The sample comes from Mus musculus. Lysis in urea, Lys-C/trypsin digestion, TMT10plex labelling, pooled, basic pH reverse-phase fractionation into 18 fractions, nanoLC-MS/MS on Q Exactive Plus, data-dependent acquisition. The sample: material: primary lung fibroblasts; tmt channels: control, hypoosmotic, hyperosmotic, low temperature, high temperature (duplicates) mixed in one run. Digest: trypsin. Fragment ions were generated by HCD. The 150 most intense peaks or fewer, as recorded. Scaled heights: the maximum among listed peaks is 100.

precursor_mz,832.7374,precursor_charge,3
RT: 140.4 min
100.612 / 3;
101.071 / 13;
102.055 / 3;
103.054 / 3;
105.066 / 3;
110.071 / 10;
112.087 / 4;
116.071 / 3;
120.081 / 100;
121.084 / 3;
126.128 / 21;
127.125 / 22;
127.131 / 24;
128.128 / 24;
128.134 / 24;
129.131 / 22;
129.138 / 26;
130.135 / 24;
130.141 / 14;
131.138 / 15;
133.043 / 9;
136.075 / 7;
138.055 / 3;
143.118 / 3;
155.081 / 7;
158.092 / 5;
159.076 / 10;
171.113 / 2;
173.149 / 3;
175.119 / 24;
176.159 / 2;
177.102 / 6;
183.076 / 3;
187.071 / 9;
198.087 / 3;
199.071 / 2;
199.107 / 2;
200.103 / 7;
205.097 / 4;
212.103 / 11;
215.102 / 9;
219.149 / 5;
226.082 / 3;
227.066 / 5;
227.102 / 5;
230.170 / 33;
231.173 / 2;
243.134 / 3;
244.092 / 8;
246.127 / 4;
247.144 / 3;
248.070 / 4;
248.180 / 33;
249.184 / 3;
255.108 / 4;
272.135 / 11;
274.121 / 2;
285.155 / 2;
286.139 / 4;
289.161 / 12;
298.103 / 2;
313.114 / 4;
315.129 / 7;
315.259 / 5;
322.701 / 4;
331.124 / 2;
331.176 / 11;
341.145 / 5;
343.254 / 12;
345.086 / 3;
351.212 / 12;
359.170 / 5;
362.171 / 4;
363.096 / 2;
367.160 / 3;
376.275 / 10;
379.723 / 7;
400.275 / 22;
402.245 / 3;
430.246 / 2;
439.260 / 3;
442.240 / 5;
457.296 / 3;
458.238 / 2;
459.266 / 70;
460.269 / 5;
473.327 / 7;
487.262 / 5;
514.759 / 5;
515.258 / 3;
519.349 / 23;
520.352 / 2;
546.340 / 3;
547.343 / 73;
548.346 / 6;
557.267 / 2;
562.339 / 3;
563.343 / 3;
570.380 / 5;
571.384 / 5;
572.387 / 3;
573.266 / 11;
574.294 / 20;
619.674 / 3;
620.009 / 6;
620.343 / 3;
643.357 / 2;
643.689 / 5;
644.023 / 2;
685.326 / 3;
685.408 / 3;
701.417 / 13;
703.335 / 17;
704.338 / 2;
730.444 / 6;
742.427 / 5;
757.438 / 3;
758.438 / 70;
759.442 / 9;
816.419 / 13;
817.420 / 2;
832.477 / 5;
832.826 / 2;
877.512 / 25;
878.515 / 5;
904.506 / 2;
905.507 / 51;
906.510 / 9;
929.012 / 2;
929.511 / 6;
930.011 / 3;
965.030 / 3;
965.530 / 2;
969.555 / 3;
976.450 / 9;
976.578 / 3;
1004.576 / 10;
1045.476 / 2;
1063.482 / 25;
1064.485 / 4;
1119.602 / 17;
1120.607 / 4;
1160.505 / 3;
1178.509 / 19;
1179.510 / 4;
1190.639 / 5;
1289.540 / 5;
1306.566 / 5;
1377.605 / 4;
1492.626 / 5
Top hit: [TMT6plex]-LGFPGGFVDAQDSC[Carbamidomethyl]LEDGLNR (prob. 99%)
Theoretical neutral mass: 2495.1954 Da | Explained intensity: 82% | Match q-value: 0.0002 | Protein match: U8 snoRNA-decapping enzyme (Nudt16, Q6P3D0) | Measured neutral mass: 2495.190 Da | Stretches of unproven order: P4-G5
Fragment assignments:
120.081 → immonium F
547.343 → b3
758.438 → b6
459.266 → y4
905.507 → b7
230.170 → tag ion
129.138 → reporter ion
877.512 → a7
1063.482 → y9
127.131 → reporter ion
130.135 → reporter ion
128.128 → reporter ion
175.119 → y1
128.134 → reporter ion
519.349 → a3
400.275 → b2
127.125 → reporter ion
129.131 → reporter ion
126.128 → reporter ion
574.294 → y5
1178.509 → y10
1119.602 → b9
703.335 → y6
131.138 → reporter ion
130.141 → reporter ion
816.419 → y7
701.417 → b5
101.071 → immonium Q
343.254 → b1
289.161 → y2
212.103 → internal PGG
272.135 → y2-NH3
573.266 → internal PGGFVD
159.076 → internal DA-CO
1004.576 → b8
906.510 → b7 isotope
215.102 → internal VD
759.442 → b6 isotope
976.450 → y8
133.043 → immonium C(cam)
187.071 → internal DA
244.092 → internal QD
155.081 → internal PG
200.103 → internal AQ
315.129 → internal DAQ
177.102 → internal GF-CO
548.346 → b3 isotope
730.444 → a6
1190.639 → b10
359.170 → internal GFPG
1492.626 → y13
460.269 → y4 isotope
158.092 → y1-NH3
1306.566 → y11
1289.540 → y11-NH3
219.149 → internal FV-CO
315.259 → a1
442.240 → y4-NH3
878.515 → a7 isotope
246.127 → internal C[Carbamidomethyl]L-CO
1377.605 → y12
1064.485 → y9 isotope
112.087 → immonium R-NH3
286.139 → internal VDA
362.171 → internal FVD
1120.607 → b9 isotope
1179.510 → y10 isotope
248.070 → internal SC[Carbamidomethyl]
313.114 → internal QDS-H2O
205.097 → internal GF
345.086 → internal DSC[Carbamidomethyl]-H2O
121.084 → immonium F isotope
102.055 → immonium E
143.118 → internal GL-CO
1160.505 → y10-H2O
402.245 → y3
685.326 → y6-H2O
247.144 → internal FV
243.134 → internal LE
976.578 → a8
331.124 → internal QDS
363.096 → internal DSC[Carbamidomethyl]
557.267 → y5-NH3
171.113 → internal GL
704.338 → y6 isotope
817.420 → y7 isotope
274.121 → internal C[Carbamidomethyl]L
285.155 → internal GLN
520.352 → a3 isotope
1045.476 → y9-H2O
458.238 → internal PGGFV
231.173 → tag ion isotope